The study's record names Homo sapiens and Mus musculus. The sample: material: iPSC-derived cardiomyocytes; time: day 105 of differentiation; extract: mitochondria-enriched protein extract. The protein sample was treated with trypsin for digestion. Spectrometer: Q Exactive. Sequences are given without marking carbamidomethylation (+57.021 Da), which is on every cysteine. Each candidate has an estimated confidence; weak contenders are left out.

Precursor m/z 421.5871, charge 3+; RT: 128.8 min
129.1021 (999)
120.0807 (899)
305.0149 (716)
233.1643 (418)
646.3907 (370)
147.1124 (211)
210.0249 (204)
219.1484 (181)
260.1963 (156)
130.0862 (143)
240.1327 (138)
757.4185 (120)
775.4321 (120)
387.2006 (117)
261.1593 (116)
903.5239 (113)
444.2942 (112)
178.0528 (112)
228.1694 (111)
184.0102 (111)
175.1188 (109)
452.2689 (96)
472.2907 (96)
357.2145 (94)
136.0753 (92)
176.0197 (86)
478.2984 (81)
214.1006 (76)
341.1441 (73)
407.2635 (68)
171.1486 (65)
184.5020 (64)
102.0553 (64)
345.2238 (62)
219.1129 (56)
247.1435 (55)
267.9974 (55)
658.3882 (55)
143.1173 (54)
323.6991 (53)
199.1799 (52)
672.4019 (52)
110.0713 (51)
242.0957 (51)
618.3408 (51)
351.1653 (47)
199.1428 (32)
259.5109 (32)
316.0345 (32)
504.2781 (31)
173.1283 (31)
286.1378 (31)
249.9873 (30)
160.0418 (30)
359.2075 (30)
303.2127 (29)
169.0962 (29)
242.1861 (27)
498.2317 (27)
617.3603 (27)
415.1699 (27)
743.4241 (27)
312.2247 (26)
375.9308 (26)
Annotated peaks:
- y1 +K, 147.11
- y2 +L, 260.20
- y3 +F, 407.26
- y4 +A, 478.30
- y6 +PA, 646.39
- y6(2+), 323.70
- y7 +E, 775.43
- y8 +K, 903.52
- y8(2+), 452.27
- b2 +LF, 261.16
- b5 +VKE, 617.36
- y1-H2O, 129.10
- y1-NH3, 130.09
- y2-H2O, 242.19
- y7-H2O, 757.42
- a2, 233.16
- int. PAA, 240.13
- int. VKE, 357.21
- int. PAAF, 387.20
- int. FVKE, 504.28
- Imm-E, 102.06
- Imm-F, 120.08
Potential peptides:
1. LFVKEPAAFLK (99%)
Mass error: -3.1 ppm; Bonds covered: 8 of 10; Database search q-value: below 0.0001; Organism: Homo sapiens; Precursor neutral mass: 1261.739 Da